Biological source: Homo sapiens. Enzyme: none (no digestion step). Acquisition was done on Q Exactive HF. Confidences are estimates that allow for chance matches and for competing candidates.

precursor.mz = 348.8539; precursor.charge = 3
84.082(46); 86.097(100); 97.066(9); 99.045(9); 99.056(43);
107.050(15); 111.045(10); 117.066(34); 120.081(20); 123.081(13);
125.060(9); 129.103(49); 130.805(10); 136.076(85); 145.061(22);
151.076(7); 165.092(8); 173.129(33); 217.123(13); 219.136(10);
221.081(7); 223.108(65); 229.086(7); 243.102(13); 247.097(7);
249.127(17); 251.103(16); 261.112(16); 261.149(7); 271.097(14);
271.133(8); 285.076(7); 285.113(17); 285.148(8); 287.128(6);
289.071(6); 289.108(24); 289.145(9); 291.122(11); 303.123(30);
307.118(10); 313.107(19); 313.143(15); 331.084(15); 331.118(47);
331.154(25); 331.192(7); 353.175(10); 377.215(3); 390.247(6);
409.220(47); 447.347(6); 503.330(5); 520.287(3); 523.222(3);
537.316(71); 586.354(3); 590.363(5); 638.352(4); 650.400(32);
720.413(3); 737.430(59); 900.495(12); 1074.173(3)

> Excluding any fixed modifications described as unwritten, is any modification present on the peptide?
Nope.

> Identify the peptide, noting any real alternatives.
1) GSYSIKSRF | high

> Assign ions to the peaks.
84.082 is Imm-K-NH3, 86.097 is Imm-L/I, 117.066 is a2, 120.081 is Imm-F, 136.076 is Imm-Y, 145.061 is b2, 409.220 is y3, 520.287 is y4-NH3, 537.316 is y4, 650.400 is y5, 737.430 is y6, 900.495 is y7

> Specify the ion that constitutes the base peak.
At m/z 86.097: Imm-L/I, corresponding to the immonium ion of leucine or isoleucine.

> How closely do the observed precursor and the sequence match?
The calculated m/z equals 348.8539; accordingly, the error equals -0.1 ppm.

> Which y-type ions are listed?
y3, y4, y5, y6 and y7.